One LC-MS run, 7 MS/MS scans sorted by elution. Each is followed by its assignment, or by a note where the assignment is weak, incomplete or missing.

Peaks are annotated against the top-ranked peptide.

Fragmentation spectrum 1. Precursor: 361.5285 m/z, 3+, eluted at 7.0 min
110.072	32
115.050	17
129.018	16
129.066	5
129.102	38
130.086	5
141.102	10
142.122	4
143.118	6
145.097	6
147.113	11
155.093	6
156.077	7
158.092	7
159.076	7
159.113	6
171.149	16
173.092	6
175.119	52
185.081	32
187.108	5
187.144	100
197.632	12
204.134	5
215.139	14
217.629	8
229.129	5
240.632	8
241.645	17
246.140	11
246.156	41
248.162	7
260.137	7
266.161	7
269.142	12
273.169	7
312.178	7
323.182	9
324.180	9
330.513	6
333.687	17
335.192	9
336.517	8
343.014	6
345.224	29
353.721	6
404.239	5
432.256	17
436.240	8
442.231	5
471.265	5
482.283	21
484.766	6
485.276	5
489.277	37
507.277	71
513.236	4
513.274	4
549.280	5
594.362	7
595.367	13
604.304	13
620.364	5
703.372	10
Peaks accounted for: none made
Candidate peptides: unassigned
Neutral mass: 1081.564 Da

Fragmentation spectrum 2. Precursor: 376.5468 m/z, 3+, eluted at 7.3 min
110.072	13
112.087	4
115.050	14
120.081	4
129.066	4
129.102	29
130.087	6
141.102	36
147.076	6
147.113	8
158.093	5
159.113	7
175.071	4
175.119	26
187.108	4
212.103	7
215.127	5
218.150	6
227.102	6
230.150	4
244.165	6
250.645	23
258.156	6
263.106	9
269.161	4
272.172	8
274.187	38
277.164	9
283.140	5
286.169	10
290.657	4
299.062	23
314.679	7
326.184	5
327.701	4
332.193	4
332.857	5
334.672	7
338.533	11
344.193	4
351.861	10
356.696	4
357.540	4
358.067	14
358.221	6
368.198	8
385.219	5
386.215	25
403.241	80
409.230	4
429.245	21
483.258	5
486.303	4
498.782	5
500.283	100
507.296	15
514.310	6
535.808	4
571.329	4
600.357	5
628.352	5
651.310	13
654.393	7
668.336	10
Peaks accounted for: 175.119 (y1+ +R); 274.187 (y2+ +V); 500.283 (y4+ +PE); 250.645 (y4++); 258.156 (b2+ +RT); 386.215 (b3+ +Q); 628.352 (b4+ +K[GG]); 314.679 (b4++); 158.093 (y1-NH3+); 385.219 (y3-H2O+); 483.258 (y4-NH3+); 358.221 (a3+); 600.357 (a4+); 112.087 (R-NH3 immonium)
Candidate peptides:
- RTQK[GG]PEVR | 0.70
Neutral mass: 1126.619 Da

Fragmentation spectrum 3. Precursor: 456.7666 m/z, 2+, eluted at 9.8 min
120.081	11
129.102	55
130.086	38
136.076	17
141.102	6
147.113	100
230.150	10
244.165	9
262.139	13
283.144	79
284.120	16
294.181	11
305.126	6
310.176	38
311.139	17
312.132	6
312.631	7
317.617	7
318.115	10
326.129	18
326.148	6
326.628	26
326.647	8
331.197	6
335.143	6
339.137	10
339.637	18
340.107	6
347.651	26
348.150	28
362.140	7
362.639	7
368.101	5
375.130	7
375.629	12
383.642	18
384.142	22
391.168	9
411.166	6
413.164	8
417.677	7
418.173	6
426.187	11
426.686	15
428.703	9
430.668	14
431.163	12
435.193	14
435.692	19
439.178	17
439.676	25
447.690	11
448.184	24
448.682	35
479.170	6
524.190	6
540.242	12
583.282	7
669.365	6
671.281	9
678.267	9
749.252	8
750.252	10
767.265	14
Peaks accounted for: none made
Candidate peptides: unknown
Neutral mass: 911.519 Da

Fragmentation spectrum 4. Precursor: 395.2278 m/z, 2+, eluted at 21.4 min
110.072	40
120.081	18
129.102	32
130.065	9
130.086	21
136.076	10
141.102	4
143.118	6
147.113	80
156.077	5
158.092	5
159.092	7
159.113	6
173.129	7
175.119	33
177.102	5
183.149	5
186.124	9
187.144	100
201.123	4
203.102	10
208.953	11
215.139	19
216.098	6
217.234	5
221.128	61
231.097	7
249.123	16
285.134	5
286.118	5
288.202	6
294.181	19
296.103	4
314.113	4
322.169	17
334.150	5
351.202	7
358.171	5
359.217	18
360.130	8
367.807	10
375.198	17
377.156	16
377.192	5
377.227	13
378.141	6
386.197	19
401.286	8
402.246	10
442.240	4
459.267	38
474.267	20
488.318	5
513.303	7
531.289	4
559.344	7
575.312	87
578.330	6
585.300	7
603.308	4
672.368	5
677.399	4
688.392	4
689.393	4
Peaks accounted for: 175.119 (y1+ +R); 375.198 (y3+ +AE); 474.267 (y4+ +V); 575.312 (y5+ +T); 688.392 (y6+ +L); 215.139 (b2+ +TL); 158.092 (y1-NH3+); 358.171 (y3-NH3+); 187.144 (a2+)
Candidate peptides:
- TLTVAER | 0.85
Monoisotopic mass: 788.4392 Da
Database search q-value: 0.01
From protein: Uncharacterized protein (A0A0F7SWS5)
Neutral mass: 788.441 Da

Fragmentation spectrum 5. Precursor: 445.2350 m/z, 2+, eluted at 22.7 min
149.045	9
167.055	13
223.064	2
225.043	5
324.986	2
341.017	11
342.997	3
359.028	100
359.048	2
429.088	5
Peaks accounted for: none made
Candidate peptides:
- GAVEGITDK | 0.45
Neutral mass: 888.455 Da

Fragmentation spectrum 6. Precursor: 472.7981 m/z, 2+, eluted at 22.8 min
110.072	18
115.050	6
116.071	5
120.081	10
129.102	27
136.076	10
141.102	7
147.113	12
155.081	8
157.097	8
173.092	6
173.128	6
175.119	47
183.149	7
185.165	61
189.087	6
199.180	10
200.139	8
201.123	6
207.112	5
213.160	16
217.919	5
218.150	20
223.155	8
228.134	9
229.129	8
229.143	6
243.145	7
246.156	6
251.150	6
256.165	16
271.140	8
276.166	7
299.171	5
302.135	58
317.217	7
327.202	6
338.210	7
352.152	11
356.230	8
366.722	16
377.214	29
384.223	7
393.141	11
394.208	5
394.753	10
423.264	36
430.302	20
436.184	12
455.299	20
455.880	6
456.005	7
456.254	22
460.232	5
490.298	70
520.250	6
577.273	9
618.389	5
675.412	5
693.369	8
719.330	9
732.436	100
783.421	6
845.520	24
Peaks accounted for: 175.119 (y1+ +R); 276.166 (y2+ +T); 377.214 (y3+ +T); 490.298 (y4+ +I); 732.436 (y5+ +K[GG]); 366.722 (y5++); 845.520 (y6+ +L); 423.264 (y6++); 213.160 (b2+ +VL); 455.299 (b3+ +K[GG]); 185.165 (a2+); 356.230 (LK[GG] internal)
Candidate peptides:
- VLK[GG]ITTR | 0.95
Monoisotopic mass: 943.5815 Da
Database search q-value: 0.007
From protein: 40s ribosomal protein s20 (A0A0F7SJL9)
Neutral mass: 943.582 Da

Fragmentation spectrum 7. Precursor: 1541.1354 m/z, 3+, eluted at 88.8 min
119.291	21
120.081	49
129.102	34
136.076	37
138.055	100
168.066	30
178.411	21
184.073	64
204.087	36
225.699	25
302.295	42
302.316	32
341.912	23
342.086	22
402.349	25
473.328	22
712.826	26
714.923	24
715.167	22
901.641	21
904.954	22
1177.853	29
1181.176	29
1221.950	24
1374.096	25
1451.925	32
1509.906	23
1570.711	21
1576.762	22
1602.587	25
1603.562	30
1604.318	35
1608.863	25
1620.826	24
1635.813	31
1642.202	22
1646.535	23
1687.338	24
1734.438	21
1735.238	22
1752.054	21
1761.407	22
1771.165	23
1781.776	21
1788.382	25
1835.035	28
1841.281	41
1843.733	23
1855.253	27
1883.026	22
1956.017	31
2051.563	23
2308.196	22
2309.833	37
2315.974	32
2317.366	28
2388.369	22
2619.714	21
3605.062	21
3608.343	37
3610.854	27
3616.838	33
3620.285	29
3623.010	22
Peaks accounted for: none made
Candidate peptides: no confident match
Neutral mass: 4620.384 Da

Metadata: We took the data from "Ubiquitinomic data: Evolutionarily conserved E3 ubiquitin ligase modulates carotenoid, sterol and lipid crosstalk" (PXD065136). Biological source: Phaffia rhodozyma. The sample: strain: CBS 6938; genotype: wild type; material: cells; time: 12 h culture; extract: K-ε-GG ubiquitin remnant peptide enrichment. Digestion: trypsin. MS instrument: Q Exactive HF-X | fragmentation: HCD.